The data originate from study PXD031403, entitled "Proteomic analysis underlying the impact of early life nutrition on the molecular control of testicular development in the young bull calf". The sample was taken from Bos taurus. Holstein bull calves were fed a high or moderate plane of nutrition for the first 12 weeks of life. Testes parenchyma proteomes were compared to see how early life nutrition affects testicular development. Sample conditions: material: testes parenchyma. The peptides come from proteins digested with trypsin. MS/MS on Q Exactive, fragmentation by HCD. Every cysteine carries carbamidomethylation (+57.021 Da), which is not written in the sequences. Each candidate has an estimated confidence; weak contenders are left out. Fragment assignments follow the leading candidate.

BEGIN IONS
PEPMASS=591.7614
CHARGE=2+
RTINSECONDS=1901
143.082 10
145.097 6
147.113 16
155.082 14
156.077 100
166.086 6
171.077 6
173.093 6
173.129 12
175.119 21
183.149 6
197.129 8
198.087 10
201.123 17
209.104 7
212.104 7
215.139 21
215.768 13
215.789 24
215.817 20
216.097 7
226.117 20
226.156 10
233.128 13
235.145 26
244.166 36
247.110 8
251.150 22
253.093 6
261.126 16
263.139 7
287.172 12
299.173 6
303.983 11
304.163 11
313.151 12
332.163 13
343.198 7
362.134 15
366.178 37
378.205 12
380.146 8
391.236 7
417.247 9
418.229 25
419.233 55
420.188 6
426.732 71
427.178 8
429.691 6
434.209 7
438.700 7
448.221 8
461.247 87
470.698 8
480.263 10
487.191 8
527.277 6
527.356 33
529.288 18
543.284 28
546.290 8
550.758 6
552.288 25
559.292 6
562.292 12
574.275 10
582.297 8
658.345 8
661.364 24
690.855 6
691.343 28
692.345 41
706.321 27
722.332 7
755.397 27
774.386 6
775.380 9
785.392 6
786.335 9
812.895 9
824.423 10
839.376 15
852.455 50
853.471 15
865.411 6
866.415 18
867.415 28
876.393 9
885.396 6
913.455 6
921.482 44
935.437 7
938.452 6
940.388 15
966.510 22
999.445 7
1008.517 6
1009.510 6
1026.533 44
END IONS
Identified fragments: 175.119 y1 | 215.139 a2 | 304.163 y2 | 417.247 y3 | 427.178 y6^2 | 438.700 y7-CH4SO^2 | 470.698 y7^2 | 546.290 y4 | 706.321 y5 | 876.393 y7-CH4SO | 940.388 y7
Ranking:
- ELSM[Oxidation]CELER - 90%
PTMs: oxidation on M4
Chemical formula: C46H79N13O19S2
Bond coverage: 7 of 8
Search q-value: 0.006
Protein: Uveal autoantigen with coiled-coil domains and ankyrin repeats protein (UACA, Q8HYY4)
Taxon: Bos taurus
Precursor neutral mass: 1181.508 Da